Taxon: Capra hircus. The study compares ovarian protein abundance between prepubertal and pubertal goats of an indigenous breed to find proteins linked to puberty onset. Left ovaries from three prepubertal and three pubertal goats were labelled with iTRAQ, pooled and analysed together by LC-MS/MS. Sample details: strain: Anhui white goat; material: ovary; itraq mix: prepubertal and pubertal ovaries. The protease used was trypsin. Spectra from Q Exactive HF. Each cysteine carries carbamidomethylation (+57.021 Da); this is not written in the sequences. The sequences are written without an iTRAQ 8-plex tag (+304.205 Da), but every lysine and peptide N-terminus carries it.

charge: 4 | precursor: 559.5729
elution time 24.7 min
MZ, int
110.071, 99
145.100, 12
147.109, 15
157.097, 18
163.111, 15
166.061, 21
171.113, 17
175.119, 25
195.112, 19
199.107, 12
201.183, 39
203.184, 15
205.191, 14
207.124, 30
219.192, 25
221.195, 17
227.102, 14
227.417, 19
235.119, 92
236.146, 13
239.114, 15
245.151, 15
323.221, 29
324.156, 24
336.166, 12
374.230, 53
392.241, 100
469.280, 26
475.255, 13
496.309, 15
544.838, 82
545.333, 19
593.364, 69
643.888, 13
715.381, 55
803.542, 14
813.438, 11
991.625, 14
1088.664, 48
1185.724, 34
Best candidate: SPPEPHTPPSTPVKR [99%]
Modified residues: only the fixed ones
Monoisotopic mass: 2234.2633 Da
Intensity explained: 68%
Backbone bonds with an ion: 8 of 14
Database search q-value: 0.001
Source protein: Alpha-adducin (ADD1, A0A452FUX8)
Protein's organism: Capra hircus
Matched peaks:
mz,ion
110.071,imm. H
171.113,int. TP-28
175.119,y1
195.112,int. PP
199.107,int. TP
207.124,int. PH-28
227.102,int. PE
235.119,int. PH
239.114,int. HT
324.156,int. PPE
336.166,int. PHT
392.241,b1
475.255,b6^2+
496.309,y6^2+
544.838,y7^2+
593.364,y8^2+
643.888,y9^2+
715.381,b4
803.542,y4
991.625,y6
1088.664,y7
1185.724,y8